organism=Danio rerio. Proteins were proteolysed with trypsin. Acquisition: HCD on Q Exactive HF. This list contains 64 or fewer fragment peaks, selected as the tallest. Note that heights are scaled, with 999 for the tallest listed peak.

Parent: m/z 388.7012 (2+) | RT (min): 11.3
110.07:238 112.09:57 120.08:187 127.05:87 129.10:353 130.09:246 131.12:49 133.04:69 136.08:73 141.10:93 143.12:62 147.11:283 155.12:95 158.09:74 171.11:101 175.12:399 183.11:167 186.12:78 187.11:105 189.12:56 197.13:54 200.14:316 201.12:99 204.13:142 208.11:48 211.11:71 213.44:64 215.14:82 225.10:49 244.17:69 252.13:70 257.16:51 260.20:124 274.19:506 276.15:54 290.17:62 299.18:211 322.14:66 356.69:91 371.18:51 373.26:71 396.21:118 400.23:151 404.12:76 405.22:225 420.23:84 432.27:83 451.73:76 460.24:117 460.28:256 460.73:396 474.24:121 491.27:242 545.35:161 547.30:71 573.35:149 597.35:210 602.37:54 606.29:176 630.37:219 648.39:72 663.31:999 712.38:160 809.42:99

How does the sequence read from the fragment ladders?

The precursor appears at m/z 388.7012 with charge 2+; its neutral mass is 775.388 Da.

y ladder from the C-terminus, baseline water + proton = 19.018:
y1 147.11: +128.09 = K
y2 260.20: +113.09 = L/I
y3 420.23: +160.03 = C(+57.02)
y4 491.27: +71.04 = A
y5 606.29: +115.02 = D
y6 663.31: +57.02 = G
Subtract the last y ion from the whole peptide (MH+): 113.09 = L/I

We match the spectrum to IGDAC[+57.0215]LK, calculated mass 775.390 Da. These steps cannot tell L from I.

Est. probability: 99%
Peak identities: 129.10 (y1-H2O), 130.09 (y1-NH3), 133.04 (imm. C(cam)), 143.12 (a2), 147.11 (y1), 171.11 (b2), 260.20 (y2), 404.12 (int GDAC[+57.0215]), 420.23 (y3), 474.24 (y4-NH3), 491.27 (y4), 606.29 (y5), 663.31 (y6)